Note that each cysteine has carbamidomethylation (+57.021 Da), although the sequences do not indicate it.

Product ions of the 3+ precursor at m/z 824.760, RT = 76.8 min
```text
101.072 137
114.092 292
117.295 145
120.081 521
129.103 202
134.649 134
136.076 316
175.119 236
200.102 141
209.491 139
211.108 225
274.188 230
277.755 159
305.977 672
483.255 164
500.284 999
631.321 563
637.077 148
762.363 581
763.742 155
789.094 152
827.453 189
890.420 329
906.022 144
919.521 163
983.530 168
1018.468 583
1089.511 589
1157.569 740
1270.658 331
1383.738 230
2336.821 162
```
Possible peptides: {"(ac)-VSNTLESRLDLIAQQMMPEVR": "80%"}
Observed mass: 2471.258 Da
Fragment annotation: imm(Q) (101.072), a1 (114.092), y1 (175.119), int(AQ) (200.102), b2-H2O (211.108), y2 (274.188), y4-NH3 (483.255), y4 (500.284), y5 (631.321), y6 (762.363), y7 (890.420), y8 (1018.468), y9 (1089.511), b10 (1157.569), b11 (1270.658), b12 (1383.738)

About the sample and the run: The biological source of the sample is Homo sapiens. Sample details: run type: fraction series; material: kidney cortex biopsy, pooled; fraction: gel slice 17. The proteins underwent trypsin digestion. For these measurements the instrument was Q Exactive HF.